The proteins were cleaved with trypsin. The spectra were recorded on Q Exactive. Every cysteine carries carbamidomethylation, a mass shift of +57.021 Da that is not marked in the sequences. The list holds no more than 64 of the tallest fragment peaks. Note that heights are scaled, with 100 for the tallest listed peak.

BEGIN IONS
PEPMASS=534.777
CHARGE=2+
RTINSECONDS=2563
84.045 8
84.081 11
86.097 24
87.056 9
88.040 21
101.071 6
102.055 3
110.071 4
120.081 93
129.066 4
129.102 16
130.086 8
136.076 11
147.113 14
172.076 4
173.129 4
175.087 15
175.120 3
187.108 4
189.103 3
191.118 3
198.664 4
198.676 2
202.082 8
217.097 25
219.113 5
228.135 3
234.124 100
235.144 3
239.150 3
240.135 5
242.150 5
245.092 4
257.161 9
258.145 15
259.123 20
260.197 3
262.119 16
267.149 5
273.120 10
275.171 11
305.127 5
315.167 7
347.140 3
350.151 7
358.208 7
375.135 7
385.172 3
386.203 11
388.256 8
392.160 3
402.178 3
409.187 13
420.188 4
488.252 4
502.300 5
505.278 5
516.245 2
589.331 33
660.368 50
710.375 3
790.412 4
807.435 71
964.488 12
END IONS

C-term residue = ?
K (lysine).

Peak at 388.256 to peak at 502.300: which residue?
The distance between the peaks is 114.044, which fits the residue mass of asparagine (N), 114.043.

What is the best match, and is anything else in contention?
NFFASNLQK
How sure: firm

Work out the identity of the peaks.
84.045 [imm(Q-NH3)], 84.081 [imm(K-NH3)], 86.097 [imm(L/I)], 87.056 [a1], 101.071 [imm(Q)], 120.081 [imm(F)], 129.102 [y1-H2O], 130.086 [y1-NH3], 147.113 [y1], 191.118 [int(FA-CO)], 202.082 [int(SN)], 219.113 [int(FA)], 228.135 [int(NL)], 234.124 [a2], 242.150 [int(LQ)], 245.092 [b2-NH3], 257.161 [y2-H2O], 258.145 [y2-NH3], 262.119 [b2], 273.120 [int(ASN)], 275.171 [y2], 315.167 [int(SNL)], 386.203 [int(ASNL)], 388.256 [y3], 392.160 [b3-NH3], 409.187 [b3], 420.188 [int(FASN)], 502.300 [y4], 589.331 [y5], 660.368 [y6], 790.412 [y7-NH3], 807.435 [y7]

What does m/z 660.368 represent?
The identity of the m/z 660.368 peak is y6: the last 6 residues (ASNLQK), charge 1+.

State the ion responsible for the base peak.
The peak at m/z 234.124 is the ion a2, which here means the first 2 residues (NF), charge 1+, minus CO.